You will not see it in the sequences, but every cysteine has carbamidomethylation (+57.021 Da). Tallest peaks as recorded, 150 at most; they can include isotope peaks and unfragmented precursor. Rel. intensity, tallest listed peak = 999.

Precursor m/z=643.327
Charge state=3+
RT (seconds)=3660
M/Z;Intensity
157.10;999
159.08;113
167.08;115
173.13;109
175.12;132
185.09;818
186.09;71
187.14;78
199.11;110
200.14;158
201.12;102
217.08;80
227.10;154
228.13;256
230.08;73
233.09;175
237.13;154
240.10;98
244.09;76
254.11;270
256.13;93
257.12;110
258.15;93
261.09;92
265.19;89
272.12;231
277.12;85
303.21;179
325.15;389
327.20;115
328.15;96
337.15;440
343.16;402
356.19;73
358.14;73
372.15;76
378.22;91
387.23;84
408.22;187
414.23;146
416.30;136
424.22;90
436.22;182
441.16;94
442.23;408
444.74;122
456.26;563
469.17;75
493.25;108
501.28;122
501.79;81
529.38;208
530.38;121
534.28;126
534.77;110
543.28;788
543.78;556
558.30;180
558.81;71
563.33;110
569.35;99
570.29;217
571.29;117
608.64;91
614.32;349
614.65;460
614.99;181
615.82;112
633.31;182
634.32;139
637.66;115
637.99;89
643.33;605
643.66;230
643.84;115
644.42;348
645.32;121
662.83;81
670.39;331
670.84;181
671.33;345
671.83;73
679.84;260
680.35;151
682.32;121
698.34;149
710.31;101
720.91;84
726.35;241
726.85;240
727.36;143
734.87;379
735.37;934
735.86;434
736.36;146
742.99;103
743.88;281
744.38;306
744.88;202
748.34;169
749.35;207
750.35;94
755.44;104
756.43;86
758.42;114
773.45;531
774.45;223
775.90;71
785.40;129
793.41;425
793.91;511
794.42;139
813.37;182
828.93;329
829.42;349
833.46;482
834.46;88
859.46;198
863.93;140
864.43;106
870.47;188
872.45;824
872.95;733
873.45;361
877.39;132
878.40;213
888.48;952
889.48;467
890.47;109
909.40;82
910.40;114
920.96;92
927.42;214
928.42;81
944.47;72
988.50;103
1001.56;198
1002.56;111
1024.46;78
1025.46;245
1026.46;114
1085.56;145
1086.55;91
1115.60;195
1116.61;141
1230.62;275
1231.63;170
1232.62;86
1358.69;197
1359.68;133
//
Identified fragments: 157.10 = a2 | 159.08 = int. SA | 167.08 = b2-H2O | 185.09 = b2 | 186.09 = b2 M+1 | 200.14 = y3-NH3(2+) | 228.13 = int. VQ | 230.08 = int. DN | 244.09 = int. QD | 254.11 = b3-H2O | 256.13 = int. PSA | 257.12 = int. QQ | 258.15 = int. SAV | 265.19 = y4(2+) | 272.12 = b3 | 303.21 = y2 | 325.15 = b4-H2O | 343.16 = b4 | 356.19 = int. VQQ | 358.14 = int. QDN | 372.15 = int. QQD | 378.22 = y6-H2O(2+) | 387.23 = y6(2+) | 414.23 = a5 | 416.30 = y3 | 424.22 = b5-H2O | 442.23 = b5 | 444.74 = y7(2+) | 501.28 = y8(2+) | 501.79 = y8(2+) M+1 | 529.38 = y4 | 530.38 = y4 M+1 | 558.30 = y9(2+) | 570.29 = b6 | 571.29 = b6 M+1 | 614.32 = y16(3+) | 614.65 = y16(3+) M+1 | 614.99 = y16(3+) M+2 | 615.82 = y10(2+) | 637.66 = p-NH3(3+) | 637.99 = p-NH3(3+) M+1 | 643.33 = p(3+) | 643.66 = p(3+) M+1 | 670.84 = y11-H2O(2+) | 671.33 = y11-NH3(2+) | 671.83 = y11-NH3(2+) M+1 | 679.84 = y11(2+) | 680.35 = y11(2+) M+1 | 698.34 = b7 | 734.87 = y12-H2O(2+) | 735.37 = y12-NH3(2+) | 743.88 = y12(2+) | 755.44 = y6-H2O | 756.43 = y6-NH3 | 773.45 = y6 | 774.45 = y6 M+1 | 793.41 = y13(2+) | 793.91 = y13(2+) M+1 | 794.42 = y13(2+) M+2 | 813.37 = b8 | 828.93 = y14(2+) | 829.42 = y14(2+) M+1 | 863.93 = y15-NH3(2+) | 864.43 = y15-NH3(2+) M+1 | 870.47 = y7-H2O | 872.45 = y15(2+) | 872.95 = y15(2+) M+1 | 873.45 = y15(2+) M+2 | 888.48 = y7 | 889.48 = y7 M+1 | 909.40 = b9-H2O | 910.40 = b9-NH3 | 920.96 = y16(2+) | 927.42 = b9 | 928.42 = b9 M+1 | 1001.56 = y8 | 1002.56 = y8 M+1 | 1115.60 = y9 | 1116.61 = y9 M+1 | 1230.62 = y10 | 1231.63 = y10 M+1 | 1232.62 = y10 M+2 | 1358.69 = y11
Interpretation: SPSAVQQDNLDEDLIRK (prob. 99%)
PTMs: none; Theoretical neutral mass: 1926.9647 Da; Bond coverage: 14 of 16; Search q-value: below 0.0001; Protein match: Ubiquitin-like modifier-activating enzyme 1 (Uba1, G3IBG3); Precursor neutral mass: 1926.959 Da

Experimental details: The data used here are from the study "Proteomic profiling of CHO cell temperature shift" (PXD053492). Taxon: Cricetulus griseus. The study asks how lowering culture temperature changes the proteome of a monoclonal antibody-producing CHO-K1 cell line. Shake-flask cultures were grown at 37 °C, and after 48 h some flasks were shifted to 31 °C while the others stayed at 37 °C. Cells were sampled for label-free LC-MS/MS proteomics. Conditions of this sample: strain: CHO-K1 (monoclonal antibody producing); material: cells; medium: SFM-II; treatment: temperature shift to 31 °C. Proteins were digested with trypsin. Fragment spectra were generated by HCD and measured on Orbitrap Eclipse.